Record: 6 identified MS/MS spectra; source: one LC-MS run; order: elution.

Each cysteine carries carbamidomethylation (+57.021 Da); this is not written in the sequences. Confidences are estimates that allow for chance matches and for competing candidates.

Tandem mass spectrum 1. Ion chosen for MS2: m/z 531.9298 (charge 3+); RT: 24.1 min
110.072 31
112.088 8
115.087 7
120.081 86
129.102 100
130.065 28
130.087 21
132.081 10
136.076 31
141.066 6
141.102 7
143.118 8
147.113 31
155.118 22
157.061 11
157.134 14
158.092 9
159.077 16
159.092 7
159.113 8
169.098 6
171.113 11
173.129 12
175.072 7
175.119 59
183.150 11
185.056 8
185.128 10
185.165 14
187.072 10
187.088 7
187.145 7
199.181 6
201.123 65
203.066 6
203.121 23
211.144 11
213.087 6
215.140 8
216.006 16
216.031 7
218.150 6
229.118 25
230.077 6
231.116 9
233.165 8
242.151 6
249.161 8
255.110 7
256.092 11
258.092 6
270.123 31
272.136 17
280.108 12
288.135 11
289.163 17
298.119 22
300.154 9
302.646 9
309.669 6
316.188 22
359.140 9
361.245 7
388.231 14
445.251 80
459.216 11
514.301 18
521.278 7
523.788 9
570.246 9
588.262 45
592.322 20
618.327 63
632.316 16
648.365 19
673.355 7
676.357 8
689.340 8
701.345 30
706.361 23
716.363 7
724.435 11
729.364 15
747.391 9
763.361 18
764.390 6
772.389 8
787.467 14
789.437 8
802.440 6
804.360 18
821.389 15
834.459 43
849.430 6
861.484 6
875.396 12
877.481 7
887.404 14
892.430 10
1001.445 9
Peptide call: KGDSAEIADNFGVNR at M+1
Confidence: 0.99
Modifications: none; Formula: C66H105N21O25; Neutral mass: 1592.768 Da (M+1 peak)
Ions assigned:
175.119 → y1
289.163 → y2
388.231 → y3
445.251 → y4
592.322 → y5
706.361 → y6
821.389 → y7
892.430 → y8
459.216 → b5
588.262 → b6
701.345 → b7
772.389 → b8
887.404 → b9
1001.445 → b10
158.092 → y1-NH3
272.136 → y2-NH3
689.340 → y6-NH3
804.360 → y7-NH3
875.396 → y8-NH3
169.098 → b2-NH3
570.246 → b6-H2O
673.355 → a7
300.154 → internal-IAD
112.088 → Imm-R-NH3
120.081 → Imm-F

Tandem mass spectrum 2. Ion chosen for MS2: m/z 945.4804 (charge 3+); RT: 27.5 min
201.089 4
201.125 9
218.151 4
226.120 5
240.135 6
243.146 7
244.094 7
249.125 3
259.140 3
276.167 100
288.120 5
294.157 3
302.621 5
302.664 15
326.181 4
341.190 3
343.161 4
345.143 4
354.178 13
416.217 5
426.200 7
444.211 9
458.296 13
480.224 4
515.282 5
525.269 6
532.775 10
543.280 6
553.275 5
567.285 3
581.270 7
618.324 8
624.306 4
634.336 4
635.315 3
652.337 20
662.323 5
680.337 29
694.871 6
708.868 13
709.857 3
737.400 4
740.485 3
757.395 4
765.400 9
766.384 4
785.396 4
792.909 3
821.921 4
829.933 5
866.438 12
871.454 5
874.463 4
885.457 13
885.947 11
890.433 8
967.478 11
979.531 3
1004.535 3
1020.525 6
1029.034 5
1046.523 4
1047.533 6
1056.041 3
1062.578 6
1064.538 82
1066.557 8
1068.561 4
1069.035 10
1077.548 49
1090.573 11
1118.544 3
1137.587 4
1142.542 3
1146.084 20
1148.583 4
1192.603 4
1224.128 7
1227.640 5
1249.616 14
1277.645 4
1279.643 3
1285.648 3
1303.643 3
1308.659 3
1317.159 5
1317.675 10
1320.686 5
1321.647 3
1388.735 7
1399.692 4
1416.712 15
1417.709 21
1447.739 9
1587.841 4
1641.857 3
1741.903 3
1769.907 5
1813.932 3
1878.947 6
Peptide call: VTGEGVHPSRPEGLPAGQPTTFQVDTR at M+1
Confidence: 0.99
Modifications: none; Formula: C122H193N37O41; Neutral mass: 2833.419 Da (M+1 peak)
Ions assigned:
276.167 → y2
618.324 → y5
765.400 → y6
866.438 → y7
967.478 → y8
1064.538 → y9
532.775 → y9++
1192.603 → y10
1249.616 → y11
1417.709 → y13
1587.841 → y15
1813.932 → y17
1029.034 → y19++
1077.548 → y20++
1146.084 → y21++
1224.128 → y23++
1317.159 → y25++
201.125 → b2
444.211 → b5
543.280 → b6
680.337 → b7
1020.525 → b10
1303.643 → b13
1416.712 → b14
708.868 → b14++
757.395 → b15++
792.909 → b16++
1641.857 → b17
1769.907 → b18
885.457 → b18++
1279.643 → b25++
259.140 → y2-NH3
1046.523 → y9-H2O
785.396 → y15-H2O++
1068.561 → y20-H2O++
1069.035 → y20-NH3++
1137.587 → y21-NH3++
1308.659 → y25-NH3++
240.135 → b3-H2O
426.200 → b5-H2O
525.269 → b6-H2O
662.323 → b7-H2O
1285.648 → b13-H2O
1399.692 → b14-NH3
1321.647 → b26-NH3++
416.217 → a5
515.282 → a6
1388.735 → a14
1741.903 → a18
226.120 → internal-QP
244.094 → internal-GEG
249.125 → internal-TF
288.120 → internal-TGE
294.157 → internal-GVH
343.161 → internal-QVD
345.143 → internal-TGEG
354.178 → internal-PAGQ
1047.533 → y9-H2O M+1

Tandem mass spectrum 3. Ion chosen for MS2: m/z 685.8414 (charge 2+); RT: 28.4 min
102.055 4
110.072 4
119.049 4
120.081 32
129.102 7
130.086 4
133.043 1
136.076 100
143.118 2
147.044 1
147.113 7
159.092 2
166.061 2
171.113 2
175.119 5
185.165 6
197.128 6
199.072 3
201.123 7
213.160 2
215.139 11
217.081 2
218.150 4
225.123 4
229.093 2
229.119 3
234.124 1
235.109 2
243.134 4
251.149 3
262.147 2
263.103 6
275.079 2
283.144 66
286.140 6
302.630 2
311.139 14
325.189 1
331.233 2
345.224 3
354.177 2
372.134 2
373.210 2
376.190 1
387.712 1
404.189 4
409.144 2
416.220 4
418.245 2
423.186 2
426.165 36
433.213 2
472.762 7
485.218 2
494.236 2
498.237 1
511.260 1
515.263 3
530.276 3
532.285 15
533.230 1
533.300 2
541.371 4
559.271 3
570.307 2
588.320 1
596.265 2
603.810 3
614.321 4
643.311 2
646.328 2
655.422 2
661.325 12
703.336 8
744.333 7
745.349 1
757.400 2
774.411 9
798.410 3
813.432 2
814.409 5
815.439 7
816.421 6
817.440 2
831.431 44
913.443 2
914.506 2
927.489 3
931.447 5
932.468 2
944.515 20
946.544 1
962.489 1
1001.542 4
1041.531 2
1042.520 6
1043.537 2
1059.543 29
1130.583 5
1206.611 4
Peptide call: YFDLGLENRDK at M+1
Confidence: 0.99
Modifications: none; Formula: C61H92N16O20; Neutral mass: 1369.668 Da (M+1 peak)
Ions assigned:
147.113 → y1
418.245 → y3
532.285 → y4
661.325 → y5
774.411 → y6
387.712 → y6++
831.431 → y7
416.220 → y7++
944.515 → y8
472.762 → y8++
1059.543 → y9
530.276 → y9++
1206.611 → y10
603.810 → y10++
311.139 → b2
426.165 → b3
596.265 → b5
129.102 → y1-H2O
130.086 → y1-NH3
515.263 → y4-NH3
643.311 → y5-H2O
814.409 → y7-NH3
927.489 → y8-NH3
1041.531 → y9-H2O
1042.520 → y9-NH3
283.144 → a2
143.118 → internal-LG-CO
171.113 → internal-LG
201.123 → internal-DL-CO
215.139 → internal-LE-CO
225.123 → internal-LE-H2O
229.119 → internal-DL
235.109 → internal-FD-CO
243.134 → internal-LE
263.103 → internal-FD
286.140 → internal-DLG
376.190 → internal-FDL
102.055 → Imm-E
120.081 → Imm-F
136.076 → Imm-Y

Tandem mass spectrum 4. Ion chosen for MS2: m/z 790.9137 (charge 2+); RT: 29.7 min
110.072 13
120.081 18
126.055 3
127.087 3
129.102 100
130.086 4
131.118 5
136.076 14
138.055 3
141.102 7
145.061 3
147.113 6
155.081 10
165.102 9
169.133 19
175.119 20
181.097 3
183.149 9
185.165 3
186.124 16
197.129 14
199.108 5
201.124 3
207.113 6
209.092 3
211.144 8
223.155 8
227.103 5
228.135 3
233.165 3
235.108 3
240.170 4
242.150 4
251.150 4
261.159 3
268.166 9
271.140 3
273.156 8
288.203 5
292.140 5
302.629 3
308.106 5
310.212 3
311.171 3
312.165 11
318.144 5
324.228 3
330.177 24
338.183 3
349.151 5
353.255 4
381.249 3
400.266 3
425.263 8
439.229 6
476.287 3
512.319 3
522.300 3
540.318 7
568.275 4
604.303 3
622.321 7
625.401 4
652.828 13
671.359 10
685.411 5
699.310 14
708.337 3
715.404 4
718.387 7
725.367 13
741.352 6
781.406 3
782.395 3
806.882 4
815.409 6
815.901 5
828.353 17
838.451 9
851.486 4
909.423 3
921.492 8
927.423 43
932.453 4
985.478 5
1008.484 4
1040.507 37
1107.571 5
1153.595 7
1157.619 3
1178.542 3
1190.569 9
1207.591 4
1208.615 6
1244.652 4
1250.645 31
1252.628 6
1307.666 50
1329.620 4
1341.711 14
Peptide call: SGKGPIIVEMETYR at M+1
Confidence: 0.99
Modifications: none; Formula: C69H114N18O22S; Neutral mass: 1579.813 Da (M+1 peak)
Ions assigned:
175.119 → y1
338.183 → y2
439.229 → y3
568.275 → y4
699.310 → y5
828.353 → y6
927.423 → y7
1040.507 → y8
1153.595 → y9
1250.645 → y10
1307.666 → y11
718.387 → y12++
145.061 → b2
273.156 → b3
330.177 → b4
540.318 → b6
909.423 → y7-H2O
312.165 → b4-H2O
522.300 → b6-H2O
512.319 → a6
781.406 → prec-H2O++
268.166 → internal-GPI
324.228 → internal-PII
381.249 → internal-GPII
136.076 → Imm-Y

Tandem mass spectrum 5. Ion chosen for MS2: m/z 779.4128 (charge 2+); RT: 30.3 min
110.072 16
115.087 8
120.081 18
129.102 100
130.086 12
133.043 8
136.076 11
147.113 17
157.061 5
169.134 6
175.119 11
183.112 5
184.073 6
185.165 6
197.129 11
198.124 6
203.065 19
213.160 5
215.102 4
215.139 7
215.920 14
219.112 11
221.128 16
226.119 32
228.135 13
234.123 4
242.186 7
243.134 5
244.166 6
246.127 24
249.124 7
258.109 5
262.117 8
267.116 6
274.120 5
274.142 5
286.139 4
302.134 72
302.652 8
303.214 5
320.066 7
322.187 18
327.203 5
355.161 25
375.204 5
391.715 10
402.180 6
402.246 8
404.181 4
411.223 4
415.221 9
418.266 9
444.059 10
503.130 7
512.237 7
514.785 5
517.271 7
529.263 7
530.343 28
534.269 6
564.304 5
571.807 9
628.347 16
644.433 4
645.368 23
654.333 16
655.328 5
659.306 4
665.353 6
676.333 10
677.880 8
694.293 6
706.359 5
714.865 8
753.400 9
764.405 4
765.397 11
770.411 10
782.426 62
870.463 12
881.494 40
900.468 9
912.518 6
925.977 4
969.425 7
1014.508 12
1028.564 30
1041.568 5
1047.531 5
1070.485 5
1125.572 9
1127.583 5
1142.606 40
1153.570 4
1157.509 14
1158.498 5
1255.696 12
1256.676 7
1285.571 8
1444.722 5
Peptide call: SDVLNFVHDNLRK at M+1
Confidence: 0.99
Modifications: none; Formula: C68H109N21O21; Neutral mass: 1556.811 Da (M+1 peak)
Ions assigned:
147.113 → y1
303.214 → y2
530.343 → y4
645.368 → y5
782.426 → y6
391.715 → y6++
881.494 → y7
1028.564 → y8
514.785 → y8++
1142.606 → y9
571.807 → y9++
1255.696 → y10
628.347 → y10++
677.880 → y11++
203.065 → b2
302.134 → b3
415.221 → b4
529.263 → b5
676.333 → b6
129.102 → y1-H2O
130.086 → y1-NH3
765.397 → y6-NH3
1125.572 → y9-NH3
512.237 → b5-NH3
659.306 → b6-NH3
274.142 → a3
185.165 → internal-VL-CO
213.160 → internal-VL
215.102 → internal-DV
228.135 → internal-LN
234.123 → internal-NF-CO
262.117 → internal-NF
327.203 → internal-VLN
375.204 → internal-LNF
110.072 → Imm-H
120.081 → Imm-F

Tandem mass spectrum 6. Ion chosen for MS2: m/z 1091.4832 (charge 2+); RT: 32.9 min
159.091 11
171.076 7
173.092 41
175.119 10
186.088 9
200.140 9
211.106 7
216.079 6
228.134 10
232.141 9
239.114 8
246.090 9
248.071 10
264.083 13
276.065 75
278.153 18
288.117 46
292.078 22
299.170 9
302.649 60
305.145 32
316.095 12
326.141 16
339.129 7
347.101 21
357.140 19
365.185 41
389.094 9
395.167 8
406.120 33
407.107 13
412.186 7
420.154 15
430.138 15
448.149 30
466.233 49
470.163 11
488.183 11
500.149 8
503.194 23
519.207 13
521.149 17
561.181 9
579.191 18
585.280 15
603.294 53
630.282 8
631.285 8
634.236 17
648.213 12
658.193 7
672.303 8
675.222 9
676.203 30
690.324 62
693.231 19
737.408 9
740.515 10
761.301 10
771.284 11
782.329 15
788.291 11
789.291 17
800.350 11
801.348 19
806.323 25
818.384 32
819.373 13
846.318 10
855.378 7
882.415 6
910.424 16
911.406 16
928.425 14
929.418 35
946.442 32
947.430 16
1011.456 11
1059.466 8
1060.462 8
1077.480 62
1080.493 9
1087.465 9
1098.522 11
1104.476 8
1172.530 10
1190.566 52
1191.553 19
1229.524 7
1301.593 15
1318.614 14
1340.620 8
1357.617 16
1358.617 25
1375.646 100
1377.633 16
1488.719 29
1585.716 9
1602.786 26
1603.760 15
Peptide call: TADCMNLGQLMQQSHTSMK at M+1
Confidence: 0.99
Modifications: only the fixed ones; Formula: C86H145N27O31S4; Neutral mass: 2180.952 Da (M+1 peak)
Ions assigned:
278.153 → y2
365.185 → y3
466.233 → y4
603.294 → y5
690.324 → y6
818.384 → y7
946.442 → y8
1077.480 → y9
1190.566 → y10
1318.614 → y11
1375.646 → y12
1488.719 → y13
1602.786 → y14
947.430 → y16++
173.092 → b2
288.117 → b3
448.149 → b4
579.191 → b5
693.231 → b6
806.323 → b7
1104.476 → b10
585.280 → y5-H2O
672.303 → y6-H2O
801.348 → y7-NH3
928.425 → y8-H2O
929.418 → y8-NH3
1059.466 → y9-H2O
1060.462 → y9-NH3
1301.593 → y11-NH3
1357.617 → y12-H2O
1358.617 → y12-NH3
430.138 → b4-H2O
561.181 → b5-H2O
675.222 → b6-H2O
676.203 → b6-NH3
789.291 → b7-NH3
846.318 → b8-NH3
1087.465 → b10-NH3
420.154 → a4
186.088 → internal-GQ
200.140 → internal-NL-CO
228.134 → internal-NL
239.114 → internal-HT
246.090 → internal-MN
248.071 → internal-DC-CO
264.083 → internal-CM-CO
276.065 → internal-DC
292.078 → internal-CM
299.170 → internal-LGQ
347.101 → internal-ADC
406.120 → internal-CMN
407.107 → internal-DCM
519.207 → internal-CMNL
521.149 → internal-DCMN

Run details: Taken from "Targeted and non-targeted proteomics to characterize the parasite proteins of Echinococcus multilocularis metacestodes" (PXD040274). The sample originates from Echinococcus multilocularis. The study characterises the proteome of in vitro grown Echinococcus multilocularis metacestodes, comparing vesicle tissue, vesicle fluid and conditioned culture medium, plus vesicle fluid from infected mice, and uses targeted proteomics to follow uptake of HA-tagged antigen B subunits. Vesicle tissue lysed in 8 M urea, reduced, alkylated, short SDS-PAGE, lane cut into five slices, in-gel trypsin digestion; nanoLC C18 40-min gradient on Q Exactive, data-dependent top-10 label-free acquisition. Sample conditions: material: metacestode vesicle tissue; method: nanoLC C18, Q Exactive, data-dependent label-free. The sample was digested using trypsin. The technique used to fragment the peptides was HCD.